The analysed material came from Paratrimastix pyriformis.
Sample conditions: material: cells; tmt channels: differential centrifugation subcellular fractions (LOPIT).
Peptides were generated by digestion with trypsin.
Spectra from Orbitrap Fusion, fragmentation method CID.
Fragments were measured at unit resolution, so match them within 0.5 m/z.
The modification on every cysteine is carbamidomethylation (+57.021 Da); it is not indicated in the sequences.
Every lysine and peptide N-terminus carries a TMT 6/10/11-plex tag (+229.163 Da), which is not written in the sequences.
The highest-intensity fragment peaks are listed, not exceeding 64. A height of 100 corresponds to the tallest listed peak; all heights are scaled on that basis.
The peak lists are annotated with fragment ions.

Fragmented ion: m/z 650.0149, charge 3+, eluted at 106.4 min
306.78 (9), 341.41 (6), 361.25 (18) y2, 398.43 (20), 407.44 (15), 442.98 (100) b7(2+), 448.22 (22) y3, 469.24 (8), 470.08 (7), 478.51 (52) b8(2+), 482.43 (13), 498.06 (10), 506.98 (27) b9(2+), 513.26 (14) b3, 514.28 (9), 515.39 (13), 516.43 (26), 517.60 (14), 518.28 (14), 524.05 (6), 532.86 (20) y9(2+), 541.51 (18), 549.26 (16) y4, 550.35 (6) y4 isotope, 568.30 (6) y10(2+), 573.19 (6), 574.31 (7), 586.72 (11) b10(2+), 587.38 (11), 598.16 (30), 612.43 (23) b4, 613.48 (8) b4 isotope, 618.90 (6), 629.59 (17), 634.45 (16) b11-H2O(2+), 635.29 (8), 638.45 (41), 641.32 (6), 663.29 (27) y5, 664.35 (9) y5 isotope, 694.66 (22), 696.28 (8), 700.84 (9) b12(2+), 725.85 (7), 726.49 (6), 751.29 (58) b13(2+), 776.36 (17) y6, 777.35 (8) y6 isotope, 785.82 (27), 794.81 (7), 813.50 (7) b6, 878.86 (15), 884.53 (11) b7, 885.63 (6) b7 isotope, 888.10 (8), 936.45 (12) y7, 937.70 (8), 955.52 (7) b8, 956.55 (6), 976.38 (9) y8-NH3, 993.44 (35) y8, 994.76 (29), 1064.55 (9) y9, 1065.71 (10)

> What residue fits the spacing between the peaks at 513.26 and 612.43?
The interval measures 99.17 and matches valine (V), residue mass 99.07.

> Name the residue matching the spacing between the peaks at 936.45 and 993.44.
The peaks are 56.99 apart, matching glycine (G) with residue mass 57.02.

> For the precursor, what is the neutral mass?
Using (m/z − 1.00728) × 3, the mass is 1947.023 Da.

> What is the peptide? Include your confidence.
AVIVSNAAGCLNTSWR
Chance of being right: 99%